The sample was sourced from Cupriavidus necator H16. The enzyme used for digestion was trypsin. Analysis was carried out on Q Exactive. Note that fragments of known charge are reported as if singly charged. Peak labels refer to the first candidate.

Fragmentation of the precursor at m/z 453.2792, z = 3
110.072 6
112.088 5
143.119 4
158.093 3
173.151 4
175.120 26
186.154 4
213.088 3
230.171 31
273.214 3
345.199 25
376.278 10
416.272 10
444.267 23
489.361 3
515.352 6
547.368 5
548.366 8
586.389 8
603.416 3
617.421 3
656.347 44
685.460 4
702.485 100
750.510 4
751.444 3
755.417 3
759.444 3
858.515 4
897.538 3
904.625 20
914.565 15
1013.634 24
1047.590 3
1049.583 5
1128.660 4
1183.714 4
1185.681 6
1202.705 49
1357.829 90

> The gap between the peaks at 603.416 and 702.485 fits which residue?
It works out to 99.069, which fits valine (V) (residue mass 99.068).

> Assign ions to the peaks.
m/z 112.088: immonium R-NH3
m/z 158.093: y1-NH3
m/z 175.120: y1
m/z 213.088: int. PD
m/z 230.171: cleaved tag
m/z 345.199: b1
m/z 416.272: a2
m/z 444.267: b2
m/z 515.352: y2-NH3
m/z 586.389: y3-NH3
m/z 603.416: y3
m/z 656.347: b4
m/z 685.460: y4-NH3
m/z 702.485: y4
m/z 755.417: b5
m/z 897.538: y6-NH3
m/z 914.565: y6
m/z 1013.634: y7
m/z 1183.714: b7
m/z 1357.829: precursor

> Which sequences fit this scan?
(tmt)-DVPDVAK(tmt)R (0.99)

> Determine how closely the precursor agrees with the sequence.
The error is +2.0 ppm relative to the theoretical m/z of 453.2783.

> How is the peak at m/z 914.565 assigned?
m/z 914.565 is labelled y6, which refers to the last 6 residues (PDVAKR), charge 1+.

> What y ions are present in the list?
y1, y3, y4, y6 and y7.